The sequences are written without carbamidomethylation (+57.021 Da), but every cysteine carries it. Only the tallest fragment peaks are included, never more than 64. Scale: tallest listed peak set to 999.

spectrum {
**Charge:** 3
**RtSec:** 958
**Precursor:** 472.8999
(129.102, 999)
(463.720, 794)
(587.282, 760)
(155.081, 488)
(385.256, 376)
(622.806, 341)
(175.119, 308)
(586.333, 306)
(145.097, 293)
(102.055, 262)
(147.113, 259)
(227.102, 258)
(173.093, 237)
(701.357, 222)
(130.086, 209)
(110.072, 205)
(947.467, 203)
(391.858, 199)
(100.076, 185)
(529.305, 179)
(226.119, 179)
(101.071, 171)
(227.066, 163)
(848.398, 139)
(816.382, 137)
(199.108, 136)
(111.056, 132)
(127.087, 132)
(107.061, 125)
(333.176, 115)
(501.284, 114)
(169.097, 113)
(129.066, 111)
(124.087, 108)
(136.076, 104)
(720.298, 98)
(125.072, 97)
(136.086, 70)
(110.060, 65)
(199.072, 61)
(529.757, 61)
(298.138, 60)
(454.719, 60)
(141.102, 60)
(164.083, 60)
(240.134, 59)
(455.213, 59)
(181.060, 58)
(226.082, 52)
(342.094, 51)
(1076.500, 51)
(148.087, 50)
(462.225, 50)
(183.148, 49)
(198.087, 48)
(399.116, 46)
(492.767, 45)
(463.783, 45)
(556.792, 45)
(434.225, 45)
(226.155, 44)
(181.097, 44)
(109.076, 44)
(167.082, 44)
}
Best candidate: ATAPEVKEEEGEK [secure, 99%]
Modifications: none
Error: -0.1 ppm
Explained intensity: 47%
Bond coverage: 9 of 12
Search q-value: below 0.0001
Protein match: Neurofilament medium polypeptide (NEFM, P07197)
Organism: Homo sapiens
Order taken from the database: A1-T2, G11-E12
What each peak is: 102.055: immonium E | 129.102: y1-H2O | 130.086: y1-NH3 | 145.097: a2 | 147.113: y1 | 155.081: b2-H2O | 173.093: b2 | 226.119: b3-H2O | 298.138: int APE | 333.176: y3 | 391.858: y10+++ | 462.225: y4 | 529.757: y9-H2O++ | 587.282: y10++ | 622.806: y11++ | 720.298: y6 | 848.398: y7 | 947.467: y8 | 1076.500: y9

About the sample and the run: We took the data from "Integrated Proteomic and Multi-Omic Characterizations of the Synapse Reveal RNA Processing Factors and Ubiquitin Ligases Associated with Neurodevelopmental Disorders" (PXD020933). The study covers Homo sapiens and Mus musculus. The study maps the composition of the excitatory synapse by proteomics of postsynaptic density (PSD) preparations from human iPSC-derived induced neurons and third-trimester fetal human cortex. It also maps the interactors of the neurodevelopmental disorder proteins CUL3 and DDX3X by immunoprecipitation from adult mouse cortex, with IgG as control. Protease used: trypsin. Precursors were fragmented using HCD; instrument: Q Exactive.